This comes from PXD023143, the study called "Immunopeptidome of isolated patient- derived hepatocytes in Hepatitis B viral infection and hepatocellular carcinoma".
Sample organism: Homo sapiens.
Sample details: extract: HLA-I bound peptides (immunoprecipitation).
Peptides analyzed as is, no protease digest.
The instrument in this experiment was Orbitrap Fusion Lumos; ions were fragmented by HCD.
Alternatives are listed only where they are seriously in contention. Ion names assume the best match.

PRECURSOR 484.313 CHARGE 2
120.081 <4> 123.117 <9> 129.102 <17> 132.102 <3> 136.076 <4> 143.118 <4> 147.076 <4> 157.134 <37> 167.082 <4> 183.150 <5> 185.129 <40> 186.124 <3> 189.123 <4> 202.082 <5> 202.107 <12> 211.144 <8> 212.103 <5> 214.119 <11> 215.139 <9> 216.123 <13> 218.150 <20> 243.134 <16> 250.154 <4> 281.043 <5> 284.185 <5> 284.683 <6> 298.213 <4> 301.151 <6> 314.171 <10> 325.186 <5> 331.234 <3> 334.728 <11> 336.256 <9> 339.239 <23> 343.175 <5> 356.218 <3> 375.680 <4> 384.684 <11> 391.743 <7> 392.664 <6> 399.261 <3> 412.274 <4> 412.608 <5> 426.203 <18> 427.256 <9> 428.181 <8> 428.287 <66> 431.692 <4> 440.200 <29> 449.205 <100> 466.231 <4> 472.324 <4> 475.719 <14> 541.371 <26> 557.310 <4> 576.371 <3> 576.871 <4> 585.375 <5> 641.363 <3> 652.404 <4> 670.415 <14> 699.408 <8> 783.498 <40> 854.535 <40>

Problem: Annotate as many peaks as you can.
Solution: a2 = 157.134 | b2 = 185.129 | y2 = 218.150 | b3 = 298.213 | ALE internal = 314.171 | y3 = 331.234 | PLK internal = 339.239 | LEI internal = 356.218 | a4 = 399.261 | b4 = 427.256 | y4 = 428.287 | y5 = 541.371 | y6-H2O = 652.404 | y6 = 670.415 | y7 = 783.498 | y8 = 854.535

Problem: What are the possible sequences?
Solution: {"IALEIPLKA": "high, 99%"}

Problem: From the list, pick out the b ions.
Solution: b2, b3 and b4.